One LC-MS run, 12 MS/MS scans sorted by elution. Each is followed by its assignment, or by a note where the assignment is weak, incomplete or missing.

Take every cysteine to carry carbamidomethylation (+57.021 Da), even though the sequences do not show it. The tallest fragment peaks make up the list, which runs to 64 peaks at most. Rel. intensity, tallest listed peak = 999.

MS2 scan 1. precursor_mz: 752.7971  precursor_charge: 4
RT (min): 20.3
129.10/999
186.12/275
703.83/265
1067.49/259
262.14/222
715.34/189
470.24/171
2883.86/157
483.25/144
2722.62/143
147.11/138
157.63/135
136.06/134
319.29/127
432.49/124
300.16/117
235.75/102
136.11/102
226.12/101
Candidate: KGS(ph)LDS(ph)DNDDEKDPQHSSNATHHADK
How sure: probable, 90%
Chemical formula: C113H176N38O55P2
Explained intensity: 61%
Source protein: Anion exchange protein (Slc4a4, E9Q8N8)
Assigned peaks: y1 +K 147.11, y2 +D 262.14, y4 +HA 470.24, y10 1067.49, y13^2 +PQH 715.34, b2 +KG 186.12, y1-H2O 129.10, b5-H3PO4 483.25

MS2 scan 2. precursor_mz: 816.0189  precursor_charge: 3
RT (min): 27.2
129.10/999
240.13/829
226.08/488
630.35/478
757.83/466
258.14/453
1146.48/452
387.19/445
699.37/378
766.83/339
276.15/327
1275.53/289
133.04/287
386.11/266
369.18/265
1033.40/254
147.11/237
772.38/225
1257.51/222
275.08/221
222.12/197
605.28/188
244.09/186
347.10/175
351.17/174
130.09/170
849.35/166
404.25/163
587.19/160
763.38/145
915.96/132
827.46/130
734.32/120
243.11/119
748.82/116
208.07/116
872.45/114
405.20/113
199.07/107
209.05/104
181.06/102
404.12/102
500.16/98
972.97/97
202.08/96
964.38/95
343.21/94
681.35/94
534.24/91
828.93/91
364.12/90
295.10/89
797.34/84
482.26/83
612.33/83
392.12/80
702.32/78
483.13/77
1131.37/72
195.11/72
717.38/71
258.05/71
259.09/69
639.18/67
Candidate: ENCNSSIEENSGTVKS(ph)PEKEK
How sure: confident, 99%
Chemical formula: C94H157N28O44PS
Explained intensity: 49%
Source protein: Nestin (Nes, Q6P5H2)
Assigned peaks: y1 +K 147.11, y2 +E 276.15, y3 +K 404.25, y5 +PE 630.35, y6 +S(ph) 797.34, b2 +EN 244.09, b3 +C 404.12, y1-H2O 129.10, y1-NH3 130.09, y2-H2O 258.14, y5-H2O 612.33, y6-H3PO4 699.37, y7-H3PO4 827.46, y14-H3PO4^2 772.38, y15-H3PO4^2 828.93, y17-H3PO4^2 915.96, y18-H3PO4^2 972.97, b2-H2O 226.08, b3-H2O 386.11, b4-H2O 500.16, b5-H2O 587.19, int(EKE-H2O) 369.18, int(EKE) 387.19, immonium C(cam) 133.04

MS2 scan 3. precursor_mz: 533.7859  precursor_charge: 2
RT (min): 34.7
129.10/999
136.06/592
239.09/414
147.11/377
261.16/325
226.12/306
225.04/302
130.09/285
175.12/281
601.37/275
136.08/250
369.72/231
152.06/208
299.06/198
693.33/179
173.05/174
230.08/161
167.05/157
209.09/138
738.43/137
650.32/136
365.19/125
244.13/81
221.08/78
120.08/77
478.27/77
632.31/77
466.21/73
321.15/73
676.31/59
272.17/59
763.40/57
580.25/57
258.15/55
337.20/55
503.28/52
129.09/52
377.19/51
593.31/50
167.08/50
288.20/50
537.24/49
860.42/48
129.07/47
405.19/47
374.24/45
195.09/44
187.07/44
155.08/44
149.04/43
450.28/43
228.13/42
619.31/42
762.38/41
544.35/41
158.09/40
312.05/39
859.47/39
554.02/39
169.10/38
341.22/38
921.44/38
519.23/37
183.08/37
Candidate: KS(ph)INGLINK
How sure: confident, 99%
Chemical formula: C43H80N13O16P
Explained intensity: 29%
Assigned peaks: y1 +K 147.11, y2 +N 261.16, y3 +I 374.24, b5 580.25, b6 +L 693.33, y1-H2O 129.10, y1-NH3 130.09, y2-NH3 244.13, y8-NH3 921.44, b6-NH3 676.31

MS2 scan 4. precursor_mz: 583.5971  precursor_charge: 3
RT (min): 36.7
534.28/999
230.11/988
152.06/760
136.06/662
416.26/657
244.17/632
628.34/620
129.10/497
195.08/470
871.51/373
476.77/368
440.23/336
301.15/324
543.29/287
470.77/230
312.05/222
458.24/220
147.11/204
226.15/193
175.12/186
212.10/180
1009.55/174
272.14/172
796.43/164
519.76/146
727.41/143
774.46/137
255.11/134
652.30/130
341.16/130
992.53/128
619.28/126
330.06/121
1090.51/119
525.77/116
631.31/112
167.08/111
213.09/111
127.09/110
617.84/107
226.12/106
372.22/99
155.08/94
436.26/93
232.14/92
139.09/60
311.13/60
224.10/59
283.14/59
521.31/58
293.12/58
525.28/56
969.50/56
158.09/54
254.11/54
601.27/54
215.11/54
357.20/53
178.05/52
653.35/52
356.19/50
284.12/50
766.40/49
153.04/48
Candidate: TQAAGPSS(ph)PPRPPT(ph)PK
How sure: confident, 98%
Chemical formula: C69H115N21O28P2
Explained intensity: 33%
Source protein: DNA repair protein XRCC1 (Xrcc1, Q60596)
Assigned peaks: y1 +K 147.11, y2 +P 244.17, y5 +PPT(ph) 619.28, y8 +PPR 969.50, b2 +TQ 230.11, b3 +A 301.15, y1-H2O 129.10, y2-H2O 226.15, y5-H3PO4 521.31, y5-H2O 601.27, y7-H3PO4 774.46, y8-H3PO4 871.51, y8-H3PO4^2 436.26, y9-H3PO4^2 519.76, b2-H2O 212.10, b2-NH3 213.09, b3-H2O 283.14, b3-NH3 284.12, int(AGP) 226.12

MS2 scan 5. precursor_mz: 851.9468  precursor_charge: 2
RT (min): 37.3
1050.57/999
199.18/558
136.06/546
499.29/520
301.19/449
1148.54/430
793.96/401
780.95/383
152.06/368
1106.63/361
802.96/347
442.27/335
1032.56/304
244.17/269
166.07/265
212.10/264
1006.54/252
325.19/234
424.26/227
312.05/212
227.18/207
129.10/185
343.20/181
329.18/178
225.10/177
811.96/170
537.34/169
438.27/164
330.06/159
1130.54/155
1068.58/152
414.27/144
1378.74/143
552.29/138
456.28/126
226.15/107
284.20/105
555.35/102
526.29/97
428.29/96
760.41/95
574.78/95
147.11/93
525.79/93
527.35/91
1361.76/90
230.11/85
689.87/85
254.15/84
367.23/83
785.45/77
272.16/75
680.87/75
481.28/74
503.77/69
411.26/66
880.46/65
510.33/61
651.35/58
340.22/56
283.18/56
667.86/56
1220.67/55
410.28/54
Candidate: LIGTAVPQRTS(ph)PTGPK
How sure: probable, 90%
Also possible: LIGTAVPQRT(ph)SPTGPK (unlikely, 5%)
The site of the modification is ambiguous.
Chemical formula: C71H124N21O25P
Explained intensity: 60%
Source protein: Microtubule-associated protein RP/EB family member 3 (Mapre3, Q6PER3)
Assigned peaks for the first candidate: y1 +K 147.11, y2 +P 244.17, y3 +G 301.19, y5 +PT 499.29, y10 1148.54, y10^2 574.78, b2 +LI 227.18, b3 +G 284.20, b5 +TA 456.28, b6 +V 555.35, y1-H2O 129.10, y2-H2O 226.15, y3-H2O 283.18, y5-H2O 481.28, y10-H3PO4 1050.57, y10-H2O 1130.54, y10-H3PO4^2 525.79, y12-H3PO4 1220.67, y14-H3PO4 1378.74, y14-H3PO4^2 689.87, b4-H2O 367.23, b5-H2O 438.27, b6-H2O 537.34, b11-H3PO4 1106.63, b14-H3PO4 1361.76, a2 199.18, a5 428.29, a6 527.35, prec-H3PO4^2 802.96, int(GTA-H2O) 212.10, int(GTA) 230.11, int(IGT-H2O) 254.15, int(IGT) 272.16, int(VPQ) 325.19, int(GTAV) 329.18, int(IGTA) 343.20, y10-H3PO4^2 M+1 526.29

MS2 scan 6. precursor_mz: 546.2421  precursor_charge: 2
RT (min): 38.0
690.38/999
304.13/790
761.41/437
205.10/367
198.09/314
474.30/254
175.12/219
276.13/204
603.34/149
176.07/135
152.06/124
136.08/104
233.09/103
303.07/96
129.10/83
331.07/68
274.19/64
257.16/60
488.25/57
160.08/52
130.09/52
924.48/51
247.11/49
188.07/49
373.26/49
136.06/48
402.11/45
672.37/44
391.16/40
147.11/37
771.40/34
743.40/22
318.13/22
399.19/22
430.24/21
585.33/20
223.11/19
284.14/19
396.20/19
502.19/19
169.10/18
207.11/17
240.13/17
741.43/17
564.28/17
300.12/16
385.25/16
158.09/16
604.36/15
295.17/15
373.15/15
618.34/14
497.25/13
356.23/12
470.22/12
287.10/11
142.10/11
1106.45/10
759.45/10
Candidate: S(ph)YASETVVR
How sure: confident, 99%
Chemical formula: C43H71N12O19P
Explained intensity: 66%
Source protein: Glial fibrillary acidic protein (Gfap, P03995)
Assigned peaks: y1 +R 175.12, y2 +V 274.19, y3 +V 373.26, y4 +T 474.30, y5 +E 603.34, y6 +S 690.38, y7 +A 761.41, y8 +Y 924.48, b2 +S(ph)Y 331.07, b3 +A 402.11, y1-NH3 158.09, y2-NH3 257.16, y3-NH3 356.23, y5-H2O 585.33, y6-H2O 672.37, y7-H2O 743.40, b2-H3PO4 233.09, b3-H3PO4 304.13, b4-H3PO4 391.16, a2 303.07, prec-H3PO4^2 497.25, int(SET-H2O) 300.12, int(SET) 318.13, immonium Y 136.08

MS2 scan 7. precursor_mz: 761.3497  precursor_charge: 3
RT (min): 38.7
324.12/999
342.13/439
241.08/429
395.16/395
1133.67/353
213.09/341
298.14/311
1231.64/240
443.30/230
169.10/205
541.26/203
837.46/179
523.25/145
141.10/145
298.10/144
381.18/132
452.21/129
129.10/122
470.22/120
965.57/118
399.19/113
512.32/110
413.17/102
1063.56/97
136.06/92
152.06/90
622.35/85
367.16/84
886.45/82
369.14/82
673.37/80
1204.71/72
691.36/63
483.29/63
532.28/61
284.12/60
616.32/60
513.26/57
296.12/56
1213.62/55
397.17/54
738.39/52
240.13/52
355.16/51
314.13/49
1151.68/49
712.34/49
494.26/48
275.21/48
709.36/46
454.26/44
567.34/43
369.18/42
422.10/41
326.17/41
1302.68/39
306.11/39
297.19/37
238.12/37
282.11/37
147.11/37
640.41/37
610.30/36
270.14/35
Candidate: (ac)-S(ph)ETAPAETAAPAPVEKS(ph)PAKK
How sure: probable, 95%
Chemical formula: C92H154N24O39P2
Explained intensity: 53%
Assigned peaks: y1 +K 147.11, y2 +K 275.21, y4 +PA 443.30, y5 +S(ph) 610.30, y6 +K 738.39, y9 +PVE 1063.56, y9^2 532.28, y11 +PA 1231.64, y11^2 616.32, y12 +A 1302.68, y17^2 886.45, y1-H2O 129.10, y5-H3PO4 512.32, y6-H3PO4 640.41, y9-H3PO4 965.57, y9-H3PO4^2 483.29, y11-H3PO4 1133.67, y11-H2O 1213.62, y11-H3PO4^2 567.34, y12-H3PO4 1204.71, y17-H3PO4^2 837.46, b2-H3PO4 241.08, b3-H3PO4 342.13, b3-H2O 422.10, b4-H3PO4 413.17, int(APA) 240.13, int(TAP) 270.14, int(PAK) 297.19, int(PAE) 298.14, int(PVE) 326.17, int(APAE) 369.18, int(ETAP) 399.19, int(PVEK) 454.26, int(PAETA) 470.22, int(PAETAA) 541.26, int(PAPVEK) 622.35

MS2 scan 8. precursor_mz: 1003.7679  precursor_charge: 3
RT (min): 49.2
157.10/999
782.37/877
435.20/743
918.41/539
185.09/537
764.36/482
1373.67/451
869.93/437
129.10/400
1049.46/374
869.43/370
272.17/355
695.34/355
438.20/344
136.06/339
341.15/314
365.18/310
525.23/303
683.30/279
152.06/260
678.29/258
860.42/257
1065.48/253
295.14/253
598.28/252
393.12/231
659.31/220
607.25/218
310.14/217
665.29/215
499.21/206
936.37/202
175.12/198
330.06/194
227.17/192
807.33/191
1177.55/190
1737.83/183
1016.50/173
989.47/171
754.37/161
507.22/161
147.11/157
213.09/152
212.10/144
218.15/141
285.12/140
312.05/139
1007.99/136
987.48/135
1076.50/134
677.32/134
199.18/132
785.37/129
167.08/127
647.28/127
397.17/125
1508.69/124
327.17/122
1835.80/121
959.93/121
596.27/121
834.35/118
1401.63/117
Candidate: SPPDQSAVPNT(ph)PPST(ph)PVKLEEAGDGCAK
How sure: likely, 65%
Also possible: SPPDQSAVPNT(ph)PPS(ph)TPVKLEEAGDGCAK (unlikely, 35%)
The site of the modification is ambiguous.
Assigned peaks for the first candidate: y1 +K 147.11, y2 +A 218.15, y4 +GC 435.20, y6 +GD 607.25, y7 +A 678.29, y8 +E 807.33, y9 +E 936.37, y10 +L 1049.46, y11 +K 1177.55, y13 +PV 1373.67, y17 1835.80, y17^2 918.41, b2 +SP 185.09, b4 +PD 397.17, b5 +Q 525.23, b7 +SA 683.30, b8 +V 782.37, y1-H2O 129.10, y17-H3PO4 1737.83, y17-H3PO4^2 869.43, y18-H3PO4^2 959.93, y20-H3PO4^2 1065.48, b2-H2O 167.08, b5-H2O 507.22, b7-H2O 665.29, b8-H2O 764.36, b11-H3PO4 1076.50, a2 157.10, a8 754.37, int(PN) 212.10, int(PD) 213.09, int(PPD) 310.14, int(PDQ) 341.15, int(PNT(ph)) 393.12, int(PPDQ) 438.20, int(PDQSA) 499.21, int(PPDQSA) 596.27, int(PDQSAV) 598.28

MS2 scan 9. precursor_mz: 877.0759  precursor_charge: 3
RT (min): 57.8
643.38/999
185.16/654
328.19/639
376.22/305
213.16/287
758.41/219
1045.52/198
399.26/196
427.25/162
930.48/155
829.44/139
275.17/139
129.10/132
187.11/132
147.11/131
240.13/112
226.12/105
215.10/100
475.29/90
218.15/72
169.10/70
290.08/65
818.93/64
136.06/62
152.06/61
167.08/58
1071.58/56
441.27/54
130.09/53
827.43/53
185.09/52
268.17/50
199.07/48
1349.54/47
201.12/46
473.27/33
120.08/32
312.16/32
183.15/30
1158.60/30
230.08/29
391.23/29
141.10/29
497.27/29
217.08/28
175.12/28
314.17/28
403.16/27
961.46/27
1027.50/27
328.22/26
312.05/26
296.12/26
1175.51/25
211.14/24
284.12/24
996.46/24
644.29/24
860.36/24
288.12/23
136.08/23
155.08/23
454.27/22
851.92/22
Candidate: LVDVICEKMS(ph)ESLDTADPAVTGAK
How sure: possible, 50%
Also possible: LVDVICEKMSES(ph)LDTADPAVTGAK (possible, 45%)
The site of the modification is ambiguous.
Source protein: Ras-related protein Rab-3A (Rab3a, P63011)
Assigned peaks for the first candidate: y1 +K 147.11, y2 +A 218.15, y3 +G 275.17, y4 +T 376.22, y5 +V 475.29, y7 +PA 643.38, y8 +D 758.41, y9 +A 829.44, y10 +T 930.48, y11 +D 1045.52, y12 +L 1158.60, b2 +LV 213.16, b3 +D 328.19, b4 +V 427.25, y1-H2O 129.10, y1-NH3 130.09, y2-NH3 201.12, y11-H2O 1027.50, a2 185.16, a4 399.26, int(PA-CO) 141.10, int(PA) 169.10, int(VD-CO) 187.11, int(ES-H2O) 199.07, int(VD) 215.10, int(ES) 217.08, int(PAV) 268.17, int(ADP) 284.12, int(DTA) 288.12, int(CE) 290.08, int(VDV) 314.17, int(ICE) 403.16, int(PAVTGA) 497.27

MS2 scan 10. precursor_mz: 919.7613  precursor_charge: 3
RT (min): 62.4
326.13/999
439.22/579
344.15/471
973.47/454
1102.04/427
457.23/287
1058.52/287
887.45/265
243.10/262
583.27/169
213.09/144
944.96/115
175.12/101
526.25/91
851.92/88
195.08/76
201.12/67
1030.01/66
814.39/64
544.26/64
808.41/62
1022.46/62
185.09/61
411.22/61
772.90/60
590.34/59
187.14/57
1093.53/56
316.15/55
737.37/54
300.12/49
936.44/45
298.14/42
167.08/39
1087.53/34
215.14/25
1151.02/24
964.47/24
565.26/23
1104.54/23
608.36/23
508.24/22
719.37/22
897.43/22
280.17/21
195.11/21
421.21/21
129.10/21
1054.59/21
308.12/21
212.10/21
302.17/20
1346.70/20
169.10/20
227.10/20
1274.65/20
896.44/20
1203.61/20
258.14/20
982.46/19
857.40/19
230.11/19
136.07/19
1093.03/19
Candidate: (ac)-AETLSGLGDASAAGAAAVSSAAS(ph)ETGTRR
How sure: probable, 90%
Chemical formula: C107H182N35O48P
Explained intensity: 85%
Source protein: Scaffold attachment factor B1 (Safb, D3YXK2)
Assigned peaks: y1 +R 175.12, y5 590.34, y6 +E 719.37, y18^2 857.40, y20^2 +AS 936.44, y22^2 +GD 1022.46, y25^2 +SGL 1151.02, b2 +(ac)-AE 243.10, b3 +T 344.15, b4 +L 457.23, b5 +S 544.26, y11-H3PO4 1104.54, y12-H3PO4 1203.61, y13-H3PO4 1274.65, y16-H3PO4^2 737.37, y17-H3PO4^2 772.90, y18-H3PO4^2 808.41, y19-H3PO4^2 851.92, y20-H3PO4^2 887.45, y21-H3PO4^2 944.96, y22-H3PO4^2 973.47, y23-H3PO4^2 1030.01, y24-H3PO4^2 1058.52, y25-H3PO4^2 1102.04, b3-H2O 326.13, b4-H2O 439.22, b5-H2O 526.25, b6-H2O 583.27, a3 316.15, int(TL-CO) 187.14, int(LS) 201.12, int(ASA-H2O) 212.10, int(TL) 215.14, int(ASA) 230.11, int(LSG) 258.14, int(TLS) 302.17

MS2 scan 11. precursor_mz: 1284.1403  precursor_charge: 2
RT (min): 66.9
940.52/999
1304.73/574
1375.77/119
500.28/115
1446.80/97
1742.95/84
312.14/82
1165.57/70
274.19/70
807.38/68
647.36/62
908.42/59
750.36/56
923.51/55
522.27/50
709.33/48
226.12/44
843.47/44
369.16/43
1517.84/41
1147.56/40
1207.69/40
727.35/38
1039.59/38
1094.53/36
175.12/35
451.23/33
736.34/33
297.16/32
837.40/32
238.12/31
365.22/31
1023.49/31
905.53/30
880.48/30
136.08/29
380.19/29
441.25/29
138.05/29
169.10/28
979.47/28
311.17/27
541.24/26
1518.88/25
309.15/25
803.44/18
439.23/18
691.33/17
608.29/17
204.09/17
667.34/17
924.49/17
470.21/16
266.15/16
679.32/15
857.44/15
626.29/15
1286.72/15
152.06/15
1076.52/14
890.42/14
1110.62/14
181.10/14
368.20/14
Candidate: SVATGPMT(ph)PQAAAPPAVPPVFPEVR
How sure: possible, 60%
Also possible: S(ph)VATGPMTPQAAAPPAVPPVFPEVR (unlikely, 35%)
The site of the modification is ambiguous.
Source protein: G protein-regulated inducer of neurite outgrowth 1 (Gprin1, Q3UNH4)
Assigned peaks for the first candidate: y1 +R 175.12, y2 +V 274.19, y4 +PE 500.28, y5 +F 647.36, y7 +PV 843.47, y8 +P 940.52, y9 +V 1039.59, y10 +A 1110.62, y11 +P 1207.69, y12 +P 1304.73, y13 +A 1375.77, y14 +A 1446.80, y15 +A 1517.84, y17 +PQ 1742.95, y20^2 +PMT(ph) 1076.52, y12-H2O 1286.72, b2-H2O 169.10, b7-H2O 626.29, b8-H3PO4 727.35, b11-H3PO4 1023.49, b12-H3PO4 1094.53, b13-H3PO4 1165.57, int(PQ) 226.12, int(APP) 266.15, int(PQA) 297.16, int(AAAP) 311.17, int(PPAV) 365.22, int(PQAA) 368.20, int(PQAAA) 439.23, int(PPVFPE) 667.34

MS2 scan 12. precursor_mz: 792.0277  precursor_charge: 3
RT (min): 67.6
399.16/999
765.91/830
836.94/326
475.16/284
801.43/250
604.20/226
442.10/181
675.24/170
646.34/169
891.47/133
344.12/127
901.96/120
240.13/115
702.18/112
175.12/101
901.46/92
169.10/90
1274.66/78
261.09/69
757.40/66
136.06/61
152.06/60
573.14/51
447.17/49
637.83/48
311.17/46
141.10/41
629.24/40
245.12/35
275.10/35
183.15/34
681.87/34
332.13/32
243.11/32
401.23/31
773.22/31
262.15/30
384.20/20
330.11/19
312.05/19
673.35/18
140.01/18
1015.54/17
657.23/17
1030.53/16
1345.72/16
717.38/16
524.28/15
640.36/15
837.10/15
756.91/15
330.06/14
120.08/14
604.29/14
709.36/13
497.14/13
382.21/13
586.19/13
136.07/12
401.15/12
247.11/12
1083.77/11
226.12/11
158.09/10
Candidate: (pyro)-QYS(ph)MEAAPAAPFRPSQGFLSR
How sure: confident, 99%
Chemical formula: C103H153N28O33PS
Explained intensity: 73%
Source protein: Ras/Rap GTPase-activating protein SynGAP (Syngap1, F6SEU4)
Assigned peaks: y1 +R 175.12, y2 +S 262.15, y8 891.47, y9^2 +R 524.28, y11^2 +PF 646.34, y12^2 +A 681.87, y13^2 +A 717.38, y14^2 +P 765.91, y15^2 +A 801.43, y16^2 +A 836.94, y17^2 +E 901.46, b2 +(pyro)-QY 275.10, b3 +S(ph) 442.10, b4 +M 573.14, b5 +E 702.18, b6 +A 773.22, y1-NH3 158.09, y2-NH3 245.12, y9-NH3 1030.53, y11-NH3 1274.66, y11-NH3^2 637.83, y12-NH3^2 673.35, y14-NH3^2 757.40, b3-H3PO4 344.12, b4-H3PO4 475.16, b5-H3PO4 604.20, b6-H3PO4 675.24, a2 247.11, int(AP-CO) 141.10, int(AP) 169.10, int(AAP) 240.13, int(ME) 261.09, int(AAPA) 311.17, int(MEA) 332.13, int(PFR) 401.23, int(PAAPFR) 640.36, immonium F 120.08, immonium Y 136.07, y17^2 M+1 901.96

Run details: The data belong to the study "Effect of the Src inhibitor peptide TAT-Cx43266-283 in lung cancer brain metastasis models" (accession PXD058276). Sample: Mus musculus. Recorded for this sample: extract: phosphopeptides (titanium dioxide enrichment). Protein cleavage by trypsin. The data come from Q Exactive.